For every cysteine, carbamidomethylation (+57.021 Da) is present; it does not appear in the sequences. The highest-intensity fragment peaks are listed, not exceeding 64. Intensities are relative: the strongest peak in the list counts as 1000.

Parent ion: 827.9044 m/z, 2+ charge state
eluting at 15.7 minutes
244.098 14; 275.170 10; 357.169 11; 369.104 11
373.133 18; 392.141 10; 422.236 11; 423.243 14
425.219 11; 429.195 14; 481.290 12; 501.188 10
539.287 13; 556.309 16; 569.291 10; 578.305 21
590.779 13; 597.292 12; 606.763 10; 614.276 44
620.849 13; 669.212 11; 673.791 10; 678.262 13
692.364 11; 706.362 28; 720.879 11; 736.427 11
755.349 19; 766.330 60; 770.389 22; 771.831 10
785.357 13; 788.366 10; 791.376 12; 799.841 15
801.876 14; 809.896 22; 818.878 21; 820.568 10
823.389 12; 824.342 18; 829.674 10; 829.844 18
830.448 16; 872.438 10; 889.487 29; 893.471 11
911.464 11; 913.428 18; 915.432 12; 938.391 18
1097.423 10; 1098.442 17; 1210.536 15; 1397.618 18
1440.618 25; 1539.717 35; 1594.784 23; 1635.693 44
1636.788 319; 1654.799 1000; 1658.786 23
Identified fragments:
y_2: 275.170
b_3: 373.133
y_3: 422.236
b_4: 501.188
y_10-NH3++: 569.291
b_5: 614.276
y_12++: 706.362
y_13++: 770.389
y_8: 913.428
parent: 1654.799
Proposed peptide: DQEQLKPALDAFQK, carrying an aluminium ion in place of three protons (+23.958 Da) at an undetermined site (40%) or another sequence or form (60%)

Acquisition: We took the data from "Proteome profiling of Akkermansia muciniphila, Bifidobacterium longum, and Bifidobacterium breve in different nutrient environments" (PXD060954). The sample under study is from Akkermansia muciniphila ATCC BAA-835. Experimental condition: strain: ATCC BAA-835; treatment: monoculture; medium: BHI base medium; material: cell pellet; time: 24 h. Protease: trypsin. The instrument used was timsTOF Pro.